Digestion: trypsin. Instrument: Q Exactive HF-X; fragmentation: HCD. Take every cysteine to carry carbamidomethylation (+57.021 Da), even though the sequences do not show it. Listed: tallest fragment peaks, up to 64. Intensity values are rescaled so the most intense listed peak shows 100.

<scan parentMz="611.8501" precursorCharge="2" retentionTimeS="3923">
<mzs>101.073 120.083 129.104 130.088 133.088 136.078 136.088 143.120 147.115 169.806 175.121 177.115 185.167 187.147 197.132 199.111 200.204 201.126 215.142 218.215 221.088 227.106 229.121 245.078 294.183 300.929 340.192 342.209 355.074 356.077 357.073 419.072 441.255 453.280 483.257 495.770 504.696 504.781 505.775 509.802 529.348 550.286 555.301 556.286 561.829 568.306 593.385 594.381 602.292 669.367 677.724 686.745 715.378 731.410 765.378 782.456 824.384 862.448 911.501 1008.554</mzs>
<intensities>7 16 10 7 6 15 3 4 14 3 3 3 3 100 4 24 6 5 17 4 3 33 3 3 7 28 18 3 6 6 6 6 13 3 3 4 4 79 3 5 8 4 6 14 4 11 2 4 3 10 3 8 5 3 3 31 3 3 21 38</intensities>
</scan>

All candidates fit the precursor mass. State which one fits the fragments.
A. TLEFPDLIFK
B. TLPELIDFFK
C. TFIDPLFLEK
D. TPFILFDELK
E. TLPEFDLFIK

The answer is B.

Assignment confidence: firm, 99%
Ions assigned: 120.083 is imm F | 129.104 is y1-H2O | 130.088 is y1-NH3 | 147.115 is y1 | 187.147 is a2 | 197.132 is b2-H2O | 199.111 is int(PE-CO) | 201.126 is int(ID-CO) | 215.142 is b2 | 227.106 is int(PE) | 229.121 is int(ID) | 294.183 is y2 | 340.192 is int(LPE) | 342.209 is int(LID) | 441.255 is y3 | 453.280 is int(LPEL) | 495.770 is y8-H2O++ | 504.781 is y8++ | 556.286 is y4 | 568.306 is int(PELID) | 669.367 is y5 | 715.378 is int(PELIDF) | 782.456 is y6 | 911.501 is y7 | 1008.554 is y8